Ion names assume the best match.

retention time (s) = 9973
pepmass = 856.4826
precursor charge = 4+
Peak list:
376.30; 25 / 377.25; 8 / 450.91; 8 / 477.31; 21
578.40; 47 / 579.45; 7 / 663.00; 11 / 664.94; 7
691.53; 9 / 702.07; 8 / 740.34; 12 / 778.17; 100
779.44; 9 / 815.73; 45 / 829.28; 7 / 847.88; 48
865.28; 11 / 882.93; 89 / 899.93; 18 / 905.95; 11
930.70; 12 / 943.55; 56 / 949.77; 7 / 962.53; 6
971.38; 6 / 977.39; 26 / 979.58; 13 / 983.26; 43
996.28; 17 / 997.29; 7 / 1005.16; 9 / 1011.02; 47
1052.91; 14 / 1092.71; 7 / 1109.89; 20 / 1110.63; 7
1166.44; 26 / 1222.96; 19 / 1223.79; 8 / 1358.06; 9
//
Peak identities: [(376.30, "y1"), (477.31, "y2"), (578.40, "y3"), (691.53, "y4"), (979.58, "y7"), (1092.71, "y8"), (847.88, "y13^2"), (905.95, "y14^2"), (450.91, "b4^2"), (663.00, "b8^2"), (865.28, "b12^2"), (930.70, "b13^2"), (996.28, "b14^2"), (1052.91, "b15^2"), (1109.89, "b16^2"), (1166.44, "b17^2"), (1222.96, "b18^2"), (962.53, "y7-NH3"), (377.25, "y1 13C"), (579.45, "y3 13C")]
Top candidate: [+229.1629]-K[+229.1629]ISIPVDISDSDMMLNIINSSITTK[+229.1629] (0.99)
PTMs: a TMT 6/10/11-plex tag on the N-terminus, a TMT 6/10/11-plex tag on K1 and a TMT 6/10/11-plex tag on K25; Molecular formula: C141[13C]12H263N32[15N]3O47S2; Calculated monoisotopic mass: 3421.9021 Da; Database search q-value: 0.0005; Precursor neutral mass: 3421.901 Da; Residues whose order the peaks leave open: K1-I4, P5-I8, S9-S11, N19-S21

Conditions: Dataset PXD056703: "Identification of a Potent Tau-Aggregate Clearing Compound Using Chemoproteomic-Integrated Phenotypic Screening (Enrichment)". organism=Homo sapiens. Conditions of this sample: strain: SH-SY5Y; material: cell lysate; extract: streptavidin enrichment of probe-labelled proteins. The proteins had been digested by trypsin. Fragmentation by CID; spectra measured on Orbitrap Fusion Lumos. Expect fragment mass errors of up to 0.5 m/z.